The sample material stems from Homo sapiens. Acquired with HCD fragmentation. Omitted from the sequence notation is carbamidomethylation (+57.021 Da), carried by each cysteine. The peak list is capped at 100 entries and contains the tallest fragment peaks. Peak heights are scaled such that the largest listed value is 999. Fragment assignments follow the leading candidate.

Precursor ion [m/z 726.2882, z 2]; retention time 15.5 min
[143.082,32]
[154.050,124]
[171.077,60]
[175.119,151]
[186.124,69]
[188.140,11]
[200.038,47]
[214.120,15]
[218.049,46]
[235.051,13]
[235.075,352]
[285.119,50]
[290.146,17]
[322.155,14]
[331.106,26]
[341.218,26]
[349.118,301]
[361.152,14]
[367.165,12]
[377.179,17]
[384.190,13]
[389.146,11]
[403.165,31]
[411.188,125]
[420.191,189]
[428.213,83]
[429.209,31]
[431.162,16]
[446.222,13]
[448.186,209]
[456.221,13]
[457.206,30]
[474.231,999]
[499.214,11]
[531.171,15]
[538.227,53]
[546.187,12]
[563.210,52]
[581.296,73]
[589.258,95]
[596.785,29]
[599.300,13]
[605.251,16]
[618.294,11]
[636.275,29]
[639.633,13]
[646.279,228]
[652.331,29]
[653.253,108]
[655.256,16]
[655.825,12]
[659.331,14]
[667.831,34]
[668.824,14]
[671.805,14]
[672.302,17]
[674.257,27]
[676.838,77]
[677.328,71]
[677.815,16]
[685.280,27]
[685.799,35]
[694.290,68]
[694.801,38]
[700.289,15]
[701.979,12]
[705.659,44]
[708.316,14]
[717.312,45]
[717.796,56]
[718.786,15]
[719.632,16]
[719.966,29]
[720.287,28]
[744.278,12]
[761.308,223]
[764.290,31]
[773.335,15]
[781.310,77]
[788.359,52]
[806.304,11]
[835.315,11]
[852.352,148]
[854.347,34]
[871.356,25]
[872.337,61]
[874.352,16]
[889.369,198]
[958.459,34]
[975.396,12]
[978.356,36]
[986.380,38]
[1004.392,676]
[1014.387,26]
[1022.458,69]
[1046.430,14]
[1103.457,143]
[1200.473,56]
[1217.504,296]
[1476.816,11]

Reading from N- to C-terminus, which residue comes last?
Arginine [R].

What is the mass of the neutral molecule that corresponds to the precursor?
Neutral mass: 1450.562 Da; formula: (m/z − 1.00728) × 2.

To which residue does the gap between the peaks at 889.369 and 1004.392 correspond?
For a gap of 115.023, the match is aspartate (D), with residue mass 115.027.

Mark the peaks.
175.12 y1
290.15 y2
377.18 y3
474.23 y4
589.26 y5
646.28 y6
761.31 y7
889.37 y8
1004.39 y9
1103.46 y10
1217.50 y11
235.08 b2
349.12 b3
448.19 b4
563.21 b5
806.30 b7
978.36 b9
456.22 y4-H2O
457.21 y4-NH3
744.28 y7-NH3
871.36 y8-H2O
872.34 y8-NH3
986.38 y9-H2O
1200.47 y11-NH3
171.08 b2-CH4SO
285.12 b3-CH4SO
331.11 b3-H2O
384.19 b4-CH4SO
431.16 b4-NH3
499.21 b5-CH4SO
546.19 b5-NH3
420.19 a4
694.29 p-CH4SO 2+
186.12 NV-CO internal
214.12 NV internal
361.15 M[Oxidation]NV internal

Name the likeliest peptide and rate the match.
* SM[Oxidation]NVDQDGDPSDR	0.99

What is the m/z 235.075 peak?
m/z 235.075, ion b2, the first 2 residues (SM), charge 1+.

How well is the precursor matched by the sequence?
The calculated m/z is 726.2888, so the error is -0.8 ppm.

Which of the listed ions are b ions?
b2, b3, b4, b5, b7 and b9.

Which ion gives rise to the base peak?
m/z: 474.231 | Ion: y4 | Description: the last 4 residues (PSDR), charge 1+